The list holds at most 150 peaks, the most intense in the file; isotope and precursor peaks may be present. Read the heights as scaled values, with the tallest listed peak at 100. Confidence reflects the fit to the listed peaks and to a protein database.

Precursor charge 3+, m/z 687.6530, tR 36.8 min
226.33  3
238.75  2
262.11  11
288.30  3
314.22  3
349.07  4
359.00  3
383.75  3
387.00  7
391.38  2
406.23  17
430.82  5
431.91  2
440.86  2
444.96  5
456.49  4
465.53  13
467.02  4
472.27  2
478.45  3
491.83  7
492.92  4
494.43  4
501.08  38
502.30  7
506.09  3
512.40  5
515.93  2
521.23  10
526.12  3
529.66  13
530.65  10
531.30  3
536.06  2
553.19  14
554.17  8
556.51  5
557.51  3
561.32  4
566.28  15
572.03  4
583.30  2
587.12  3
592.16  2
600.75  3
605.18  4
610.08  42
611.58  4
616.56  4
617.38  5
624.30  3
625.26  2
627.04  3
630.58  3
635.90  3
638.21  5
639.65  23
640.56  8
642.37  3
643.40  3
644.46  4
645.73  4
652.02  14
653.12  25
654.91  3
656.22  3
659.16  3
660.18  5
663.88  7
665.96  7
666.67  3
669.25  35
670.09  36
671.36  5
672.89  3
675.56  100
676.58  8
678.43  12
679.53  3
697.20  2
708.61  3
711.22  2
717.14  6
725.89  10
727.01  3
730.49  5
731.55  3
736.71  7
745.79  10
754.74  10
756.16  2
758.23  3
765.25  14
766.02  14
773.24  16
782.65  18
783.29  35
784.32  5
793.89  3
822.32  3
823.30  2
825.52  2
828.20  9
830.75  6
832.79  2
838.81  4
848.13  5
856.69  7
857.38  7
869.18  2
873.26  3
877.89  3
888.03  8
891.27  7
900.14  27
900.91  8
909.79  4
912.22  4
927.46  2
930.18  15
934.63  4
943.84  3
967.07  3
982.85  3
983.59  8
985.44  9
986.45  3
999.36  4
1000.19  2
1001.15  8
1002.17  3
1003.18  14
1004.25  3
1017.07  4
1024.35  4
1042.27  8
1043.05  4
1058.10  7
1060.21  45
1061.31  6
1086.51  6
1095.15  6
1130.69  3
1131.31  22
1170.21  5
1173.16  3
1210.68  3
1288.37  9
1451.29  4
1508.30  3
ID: QNGTGLVIFAGDDYGM[+15.9949]GSSR - very high
Mods: oxidation on M16 | Formula: C86H133N25O32S | Monoisotopic mass: 2059.9269 Da | Precursor error: +5.0 ppm | Matched intensity: 42% | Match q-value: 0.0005 | Source protein: Aconitate hydratase (C8U37_101223, A0A2T5IRD3) | Location: 768-787 | Taxon: Trichococcus patagoniensis | Precursor neutral mass: 2059.937 Da
Annotated peaks: y2 at 262.11, y3 at 349.07, y4 at 406.23, b10++ at 501.08, b11++ at 529.66, y5 at 553.19, y11++ at 566.28, y6 at 610.08, y12++ at 639.65, b7-NH3 at 653.12, b7 at 670.09, y14++ or b15-H2O++ at 745.79, b15++ at 754.74, b8-H2O at 765.25, y7 at 773.24, b8 at 783.29, b8 iso1 at 784.32, b16++ at 828.20, y8 at 888.03, b18++ at 900.14, b9 at 930.18, y9 at 1003.18, y9 iso1 at 1004.25, y10-H2O at 1042.27, y10 at 1060.21, y10 iso1 at 1061.31, y11 at 1131.31, b13 at 1288.37

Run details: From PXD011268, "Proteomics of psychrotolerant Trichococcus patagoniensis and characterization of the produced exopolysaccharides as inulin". Species of origin: Trichococcus patagoniensis. Sample details: strain: DSM 18806T; material: cells; treatment: growth at 30 °C; extract: French press lysate, in-gel tryptic digest; fraction: gel slice d. The protein sample was treated with trypsin for digestion. Fragmentation by CID; spectra measured on LTQ Orbitrap. Fragments were measured at unit resolution, so match them within 0.5 m/z.